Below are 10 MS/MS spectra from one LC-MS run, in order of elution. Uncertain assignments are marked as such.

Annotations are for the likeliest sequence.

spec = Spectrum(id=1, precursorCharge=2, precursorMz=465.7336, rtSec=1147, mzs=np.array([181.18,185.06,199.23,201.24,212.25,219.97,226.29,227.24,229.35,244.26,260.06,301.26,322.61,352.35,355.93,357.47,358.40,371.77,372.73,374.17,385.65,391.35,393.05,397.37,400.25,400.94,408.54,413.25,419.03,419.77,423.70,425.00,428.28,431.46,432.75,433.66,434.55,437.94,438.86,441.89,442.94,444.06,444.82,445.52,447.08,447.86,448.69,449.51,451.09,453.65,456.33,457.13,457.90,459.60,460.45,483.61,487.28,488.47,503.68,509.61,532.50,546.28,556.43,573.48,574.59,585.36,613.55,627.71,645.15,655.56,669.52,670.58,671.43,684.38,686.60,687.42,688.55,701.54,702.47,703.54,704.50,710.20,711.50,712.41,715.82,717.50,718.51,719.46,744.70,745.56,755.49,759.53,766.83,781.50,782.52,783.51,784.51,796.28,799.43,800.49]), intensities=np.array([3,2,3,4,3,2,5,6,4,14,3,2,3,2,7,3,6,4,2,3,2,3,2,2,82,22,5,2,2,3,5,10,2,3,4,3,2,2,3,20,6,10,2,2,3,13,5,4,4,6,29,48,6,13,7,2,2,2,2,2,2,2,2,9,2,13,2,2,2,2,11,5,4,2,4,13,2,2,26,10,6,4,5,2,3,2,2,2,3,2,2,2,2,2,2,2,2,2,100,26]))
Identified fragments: y7 at 799.43, y7++ at 400.25, p-H2O++ at 457.13, y6 at 702.47, y7 13C at 800.49, y2 at 244.26, b6 at 687.42, b6-H2O at 669.52, y6 13C at 703.54, y5 at 573.48, y2-NH3 at 227.24, b6-H2O 13C at 670.58, y2-H2O at 226.29, a2 at 201.24, y3 at 357.47, b4 at 487.28, y5 13C at 574.59, b6 13C at 688.55
Peptide: MPEESIPK (99%)
Modifications: none
Calculated mass: 929.4528 Da
Error: -0.2 ppm

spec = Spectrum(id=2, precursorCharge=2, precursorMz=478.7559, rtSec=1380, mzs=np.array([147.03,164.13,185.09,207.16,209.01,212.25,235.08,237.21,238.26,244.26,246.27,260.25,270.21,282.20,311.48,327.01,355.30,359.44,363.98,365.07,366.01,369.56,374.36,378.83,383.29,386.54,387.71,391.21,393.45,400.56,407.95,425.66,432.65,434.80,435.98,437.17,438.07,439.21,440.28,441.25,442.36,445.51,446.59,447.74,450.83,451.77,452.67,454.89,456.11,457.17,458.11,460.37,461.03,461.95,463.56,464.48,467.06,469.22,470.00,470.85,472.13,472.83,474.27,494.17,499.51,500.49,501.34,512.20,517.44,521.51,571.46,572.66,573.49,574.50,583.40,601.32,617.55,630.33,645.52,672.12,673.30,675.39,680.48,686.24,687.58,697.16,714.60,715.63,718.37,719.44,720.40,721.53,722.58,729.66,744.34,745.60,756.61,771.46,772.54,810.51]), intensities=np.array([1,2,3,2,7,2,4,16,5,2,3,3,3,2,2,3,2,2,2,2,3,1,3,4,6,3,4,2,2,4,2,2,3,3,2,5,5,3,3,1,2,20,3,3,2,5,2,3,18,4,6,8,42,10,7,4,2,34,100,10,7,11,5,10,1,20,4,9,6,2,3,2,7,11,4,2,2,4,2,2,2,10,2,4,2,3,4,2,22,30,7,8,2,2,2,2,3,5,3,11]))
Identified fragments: p-H2O++ at 470.00, y4 at 445.51, y5 at 574.50, b8 at 810.51, y6 at 675.39, b5-H2O at 494.17, b5 at 512.20, b4 at 383.29, b6 at 583.40, y4 13C at 446.59, y3 at 374.36, y7-H2O at 756.61, y2 at 260.25, b3 at 282.20
Peptide: [Gln->pyro-Glu]-QAVTEANLK (99%)
Modifications: cyclisation to pyroglutamate on the N-terminus
Calculated mass: 955.4975 Da
Error: -0.2 ppm

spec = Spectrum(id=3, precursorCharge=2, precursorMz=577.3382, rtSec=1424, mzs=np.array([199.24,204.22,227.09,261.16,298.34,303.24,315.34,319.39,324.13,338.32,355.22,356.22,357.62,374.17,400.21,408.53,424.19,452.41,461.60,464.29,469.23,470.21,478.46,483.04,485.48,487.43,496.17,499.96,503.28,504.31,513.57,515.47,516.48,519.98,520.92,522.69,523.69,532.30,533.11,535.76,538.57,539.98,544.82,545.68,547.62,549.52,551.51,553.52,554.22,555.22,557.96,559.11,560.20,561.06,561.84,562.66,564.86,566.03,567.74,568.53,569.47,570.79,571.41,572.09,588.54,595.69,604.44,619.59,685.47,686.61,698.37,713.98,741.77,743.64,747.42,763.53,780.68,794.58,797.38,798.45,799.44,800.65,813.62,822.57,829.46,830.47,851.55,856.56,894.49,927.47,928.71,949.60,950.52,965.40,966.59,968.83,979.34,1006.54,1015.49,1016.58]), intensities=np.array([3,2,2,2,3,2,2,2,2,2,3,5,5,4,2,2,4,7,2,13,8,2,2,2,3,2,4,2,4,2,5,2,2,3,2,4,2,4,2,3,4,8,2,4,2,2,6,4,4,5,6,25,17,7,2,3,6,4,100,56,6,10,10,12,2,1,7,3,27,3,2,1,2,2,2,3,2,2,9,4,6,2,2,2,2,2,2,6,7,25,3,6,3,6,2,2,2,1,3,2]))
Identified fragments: y6 at 685.47, y9 at 927.47, y9++ at 464.29, y5-NH3 at 571.41, b5 at 469.23, y8 at 856.56, y7 at 799.44, y3-H2O at 356.22, y3 at 374.17, a2 at 199.24, y6 13C at 686.61, b4 at 355.22, b8-NH3 at 763.53, b3 at 298.34, b2 at 227.09, y4 at 487.43, b5 13C at 470.21
Peptide: LIAGNPTLAQR (99%)
Modifications: none
Calculated mass: 1152.6615 Da
Error: +0.3 ppm

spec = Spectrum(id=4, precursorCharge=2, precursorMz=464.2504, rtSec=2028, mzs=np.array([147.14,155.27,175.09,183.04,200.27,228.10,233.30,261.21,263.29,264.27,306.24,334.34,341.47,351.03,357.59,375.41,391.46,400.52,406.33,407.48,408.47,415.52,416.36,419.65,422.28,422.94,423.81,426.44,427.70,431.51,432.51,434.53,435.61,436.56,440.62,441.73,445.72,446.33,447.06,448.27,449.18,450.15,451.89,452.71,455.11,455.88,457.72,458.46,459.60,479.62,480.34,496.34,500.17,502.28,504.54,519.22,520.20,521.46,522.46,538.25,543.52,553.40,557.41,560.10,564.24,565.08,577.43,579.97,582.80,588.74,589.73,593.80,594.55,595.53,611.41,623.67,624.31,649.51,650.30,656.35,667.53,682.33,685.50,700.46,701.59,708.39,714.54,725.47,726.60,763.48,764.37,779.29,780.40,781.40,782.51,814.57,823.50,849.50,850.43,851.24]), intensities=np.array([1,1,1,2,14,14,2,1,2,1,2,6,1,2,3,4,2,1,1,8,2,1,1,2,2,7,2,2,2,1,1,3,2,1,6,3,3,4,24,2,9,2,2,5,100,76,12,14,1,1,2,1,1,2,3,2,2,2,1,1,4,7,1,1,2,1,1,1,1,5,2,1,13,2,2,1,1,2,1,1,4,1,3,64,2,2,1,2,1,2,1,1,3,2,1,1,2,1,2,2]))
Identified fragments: none made
Peptide: unassigned

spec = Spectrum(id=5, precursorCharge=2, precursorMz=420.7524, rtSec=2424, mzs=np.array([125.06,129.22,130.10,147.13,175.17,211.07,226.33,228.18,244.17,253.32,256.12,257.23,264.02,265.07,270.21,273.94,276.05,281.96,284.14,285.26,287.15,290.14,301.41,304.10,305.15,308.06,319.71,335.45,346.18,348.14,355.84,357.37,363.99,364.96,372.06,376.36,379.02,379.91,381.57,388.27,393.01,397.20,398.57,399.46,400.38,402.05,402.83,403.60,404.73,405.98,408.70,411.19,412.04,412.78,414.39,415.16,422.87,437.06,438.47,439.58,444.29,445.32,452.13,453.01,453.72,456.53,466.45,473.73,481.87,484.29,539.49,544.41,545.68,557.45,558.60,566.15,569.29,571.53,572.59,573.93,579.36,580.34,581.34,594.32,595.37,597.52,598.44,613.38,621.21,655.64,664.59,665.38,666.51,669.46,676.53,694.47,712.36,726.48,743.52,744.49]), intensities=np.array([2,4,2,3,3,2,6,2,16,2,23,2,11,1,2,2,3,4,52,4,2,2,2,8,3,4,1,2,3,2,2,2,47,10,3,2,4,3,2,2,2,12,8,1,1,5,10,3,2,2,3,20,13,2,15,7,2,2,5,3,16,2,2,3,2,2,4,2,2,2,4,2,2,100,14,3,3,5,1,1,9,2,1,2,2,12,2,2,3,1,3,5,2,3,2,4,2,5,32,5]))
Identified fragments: none made
Peptide: unidentified

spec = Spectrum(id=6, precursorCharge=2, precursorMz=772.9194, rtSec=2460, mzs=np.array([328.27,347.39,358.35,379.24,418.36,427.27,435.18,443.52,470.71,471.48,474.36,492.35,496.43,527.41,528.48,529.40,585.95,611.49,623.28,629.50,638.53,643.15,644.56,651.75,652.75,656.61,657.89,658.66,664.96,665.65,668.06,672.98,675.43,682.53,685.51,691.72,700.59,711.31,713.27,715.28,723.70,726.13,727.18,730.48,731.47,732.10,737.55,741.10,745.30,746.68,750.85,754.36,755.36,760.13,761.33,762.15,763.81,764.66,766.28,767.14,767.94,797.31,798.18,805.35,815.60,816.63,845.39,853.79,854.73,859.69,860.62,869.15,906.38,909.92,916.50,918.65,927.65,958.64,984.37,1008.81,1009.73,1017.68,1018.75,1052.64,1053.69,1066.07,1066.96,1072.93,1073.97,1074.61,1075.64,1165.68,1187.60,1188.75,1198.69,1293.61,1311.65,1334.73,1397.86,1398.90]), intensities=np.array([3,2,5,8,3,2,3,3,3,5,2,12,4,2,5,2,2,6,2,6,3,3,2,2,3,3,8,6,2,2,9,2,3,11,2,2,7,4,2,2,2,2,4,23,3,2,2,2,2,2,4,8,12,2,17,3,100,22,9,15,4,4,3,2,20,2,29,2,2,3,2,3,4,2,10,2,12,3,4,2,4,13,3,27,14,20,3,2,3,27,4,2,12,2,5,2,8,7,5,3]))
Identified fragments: none made
Peptide: no peptide assigned

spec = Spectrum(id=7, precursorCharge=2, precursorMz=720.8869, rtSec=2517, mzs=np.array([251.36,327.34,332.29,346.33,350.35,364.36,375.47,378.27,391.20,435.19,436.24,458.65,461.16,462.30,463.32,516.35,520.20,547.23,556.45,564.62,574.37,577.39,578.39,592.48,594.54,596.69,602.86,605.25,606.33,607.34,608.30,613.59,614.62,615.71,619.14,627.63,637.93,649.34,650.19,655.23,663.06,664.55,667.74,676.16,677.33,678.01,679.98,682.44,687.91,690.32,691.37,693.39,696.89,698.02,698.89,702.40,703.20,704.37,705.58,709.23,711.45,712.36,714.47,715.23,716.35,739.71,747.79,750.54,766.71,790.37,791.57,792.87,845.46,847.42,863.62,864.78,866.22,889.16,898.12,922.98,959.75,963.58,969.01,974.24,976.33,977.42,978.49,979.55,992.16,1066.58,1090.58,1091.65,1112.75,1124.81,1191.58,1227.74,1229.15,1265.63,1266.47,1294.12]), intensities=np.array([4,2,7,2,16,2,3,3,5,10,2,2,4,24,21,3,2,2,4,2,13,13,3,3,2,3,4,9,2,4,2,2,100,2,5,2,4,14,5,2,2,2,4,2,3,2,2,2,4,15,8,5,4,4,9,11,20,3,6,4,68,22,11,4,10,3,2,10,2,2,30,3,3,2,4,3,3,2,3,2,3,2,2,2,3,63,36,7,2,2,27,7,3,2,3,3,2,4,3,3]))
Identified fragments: y10++ at 614.62, p-H2O++ at 711.45, y8 at 977.42, y7 at 791.57, y9 at 1090.58, y4 at 462.30, b3 at 350.35, y6 at 690.32, b5 at 649.34, y5 at 577.39, a4 at 435.19, b6 at 750.54, y10-H2O++ at 605.25, y6 13C at 691.37, b3-H2O at 332.29, y9 13C at 1091.65, b5 13C at 650.19, b7 at 863.62, b11 at 1265.63, y10 at 1227.74, b7-H2O at 845.46, b11 13C at 1266.47, y5 13C at 578.39, b7 13C at 864.78
Peptide: LVHLWTLDSAER with an M+1 precursor (90%)
Modifications: none
Calculated mass: 1438.7569 Da

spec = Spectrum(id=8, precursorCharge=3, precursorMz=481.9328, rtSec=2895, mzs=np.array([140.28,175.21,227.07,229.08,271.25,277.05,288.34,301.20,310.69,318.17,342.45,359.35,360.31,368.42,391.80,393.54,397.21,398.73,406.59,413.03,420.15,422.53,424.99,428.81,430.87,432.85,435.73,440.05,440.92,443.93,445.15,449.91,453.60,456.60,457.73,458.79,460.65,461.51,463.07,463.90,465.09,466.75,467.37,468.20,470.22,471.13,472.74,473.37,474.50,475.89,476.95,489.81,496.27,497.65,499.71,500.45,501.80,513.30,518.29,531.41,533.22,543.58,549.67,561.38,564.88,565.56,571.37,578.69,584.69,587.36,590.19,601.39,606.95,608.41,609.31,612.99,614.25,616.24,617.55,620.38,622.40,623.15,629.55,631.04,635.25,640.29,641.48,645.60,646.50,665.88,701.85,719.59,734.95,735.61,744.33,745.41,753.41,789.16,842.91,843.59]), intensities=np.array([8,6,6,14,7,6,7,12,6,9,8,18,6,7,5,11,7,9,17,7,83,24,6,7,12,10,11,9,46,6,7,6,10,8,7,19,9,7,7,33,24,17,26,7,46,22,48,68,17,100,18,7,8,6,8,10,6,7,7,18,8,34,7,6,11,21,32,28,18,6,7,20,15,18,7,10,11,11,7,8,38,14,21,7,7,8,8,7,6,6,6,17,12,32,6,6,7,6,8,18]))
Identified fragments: p-H2O+++ at 475.89, b10++ at 543.58, y8++ at 463.90, b8++ at 422.53, y5 at 601.39, y3 at 359.35, y11++ at 584.69, b8 at 843.59, y5++ at 301.20, b5 at 518.29, y2 at 288.34, y3 13C at 360.31, b7 at 744.33, y1 at 175.21, b2 at 277.05, y12++ at 665.88
Peptide: IYGPSPEVLEALR (99%)
Modifications: none
Calculated mass: 1442.7769 Da
Error: -0.2 ppm

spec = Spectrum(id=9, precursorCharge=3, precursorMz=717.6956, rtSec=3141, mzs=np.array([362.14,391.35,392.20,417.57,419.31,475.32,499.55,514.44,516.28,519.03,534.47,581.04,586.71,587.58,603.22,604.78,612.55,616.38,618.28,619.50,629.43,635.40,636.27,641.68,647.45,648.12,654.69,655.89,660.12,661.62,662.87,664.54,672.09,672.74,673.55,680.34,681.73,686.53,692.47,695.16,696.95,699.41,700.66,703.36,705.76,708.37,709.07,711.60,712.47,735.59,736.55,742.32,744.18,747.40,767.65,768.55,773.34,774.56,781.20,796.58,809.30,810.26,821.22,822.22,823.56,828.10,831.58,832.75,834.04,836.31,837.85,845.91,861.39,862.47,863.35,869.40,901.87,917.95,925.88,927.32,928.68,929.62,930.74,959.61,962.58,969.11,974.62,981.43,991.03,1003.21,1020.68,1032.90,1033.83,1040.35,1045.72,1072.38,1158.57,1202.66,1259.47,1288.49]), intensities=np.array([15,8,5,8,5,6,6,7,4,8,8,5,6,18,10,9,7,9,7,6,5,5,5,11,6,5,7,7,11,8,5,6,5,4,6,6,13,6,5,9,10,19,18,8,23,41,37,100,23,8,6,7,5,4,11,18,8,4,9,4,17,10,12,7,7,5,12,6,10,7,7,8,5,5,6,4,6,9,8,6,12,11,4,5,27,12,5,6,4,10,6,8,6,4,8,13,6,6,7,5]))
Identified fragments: y15++ at 768.55, b15++ at 809.30, b19++ at 1003.21, y16++ at 834.04, b5 at 616.38, b17++ or y17-H2O++ at 917.95, y5 at 534.47, y6 at 647.45, y18++ at 991.03
Peptide: VAQWMLQAPGATSYIGC[Carbamidomethyl]IGK (99%)
Modifications: carbamidomethylation on C17
Calculated mass: 2150.0653 Da
Error: -0.1 ppm

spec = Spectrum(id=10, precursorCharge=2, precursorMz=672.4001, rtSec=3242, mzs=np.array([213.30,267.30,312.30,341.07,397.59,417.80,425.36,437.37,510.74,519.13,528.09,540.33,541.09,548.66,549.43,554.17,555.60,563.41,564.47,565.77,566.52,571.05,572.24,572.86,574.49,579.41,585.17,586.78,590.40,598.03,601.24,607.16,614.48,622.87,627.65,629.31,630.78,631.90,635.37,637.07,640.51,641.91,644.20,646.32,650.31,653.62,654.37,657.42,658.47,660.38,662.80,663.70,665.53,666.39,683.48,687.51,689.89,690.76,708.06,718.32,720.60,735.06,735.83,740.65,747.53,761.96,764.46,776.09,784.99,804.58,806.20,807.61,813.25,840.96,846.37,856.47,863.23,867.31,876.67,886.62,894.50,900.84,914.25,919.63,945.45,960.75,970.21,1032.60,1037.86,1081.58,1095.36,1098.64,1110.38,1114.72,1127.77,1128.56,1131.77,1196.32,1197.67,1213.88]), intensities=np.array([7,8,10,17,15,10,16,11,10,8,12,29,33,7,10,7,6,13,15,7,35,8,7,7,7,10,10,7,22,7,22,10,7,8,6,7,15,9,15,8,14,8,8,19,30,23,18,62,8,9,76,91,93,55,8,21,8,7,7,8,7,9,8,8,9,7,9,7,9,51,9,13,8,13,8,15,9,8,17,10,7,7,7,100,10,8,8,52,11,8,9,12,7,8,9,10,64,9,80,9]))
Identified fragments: y8 at 919.63, p-H2O++ at 663.70, b11 at 1197.67, y10 at 1131.77, y6 at 657.42, y9 at 1032.60, y7 at 804.58, y10++ at 566.52, b5 at 540.33, b6 at 687.51, b4 at 425.36, b10 at 1098.64, b3 at 312.30, b10-NH3 at 1081.58, y6 13C at 658.47, y10-NH3 at 1114.72, b2 at 213.30
Peptide: IVVLDFPSNLVK (99%)
Modifications: none
Calculated mass: 1342.7860 Da
Error: -0.3 ppm

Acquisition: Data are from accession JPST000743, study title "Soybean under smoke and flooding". Conditions of this sample: organism: Glycine max. Proteins were proteolysed with trypsin. The spectra were recorded on LTQ Orbitrap. The fragment scans are low resolution (about ±0.5 m/z).